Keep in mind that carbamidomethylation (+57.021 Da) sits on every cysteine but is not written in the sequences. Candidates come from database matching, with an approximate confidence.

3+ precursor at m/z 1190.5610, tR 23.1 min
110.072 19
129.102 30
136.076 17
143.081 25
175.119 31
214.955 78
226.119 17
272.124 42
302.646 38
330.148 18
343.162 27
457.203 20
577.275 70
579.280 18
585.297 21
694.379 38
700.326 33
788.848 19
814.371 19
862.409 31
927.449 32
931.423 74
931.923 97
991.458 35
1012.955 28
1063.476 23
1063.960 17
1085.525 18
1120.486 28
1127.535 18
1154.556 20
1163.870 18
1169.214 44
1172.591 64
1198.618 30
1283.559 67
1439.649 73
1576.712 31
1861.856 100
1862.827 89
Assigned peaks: Imm-H at 110.072 | Imm-Y at 136.076 | b2 at 143.081 | y1 at 175.119 | b3 at 272.124 | b4 at 343.162 | b5 at 457.203 | y4 at 577.275 | b6 at 585.297 | b7 at 700.326 | y13++ at 788.848 | b8 at 814.371 | y7 at 862.409 | b9 at 927.449 | y16++ at 931.423 | y16++ M+1 at 931.923 | y8 at 991.458 | y17++ at 1012.955 | y18++ at 1063.476 | b11 at 1085.525 | y9 at 1120.486 | b12 at 1198.618 | y10 at 1283.559 | y12 at 1439.649 | y13 at 1576.712 | y16 at 1861.856
Putative peptide: AAEANKDNLSALM[Oxidation]VTYPSTHGVYEEGIDEICR (confidence 0.99)
Chemical formula: C151H237N41O55S2
Bonds covered: 21 of 31
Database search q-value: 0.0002
Protein match: Glycine cleavage system P protein (LOC100845191, I1HQW3)
Organism: Brachypodium distachyon
Residues the ladder does not order: S10-A11, M13-V14, P17-T19, G21-V22, G26-D28, E29-C31

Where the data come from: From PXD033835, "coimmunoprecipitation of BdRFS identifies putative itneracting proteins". organism=Brachypodium distachyon. Sample conditions: material: leaf; health: healthy; extract: co-immunoprecipitation eluate, in-gel trypsin digest. Peptides were produced with trypsin as the protease. Mass spectrometer: Q Exactive HF. Fragmentation method: HCD.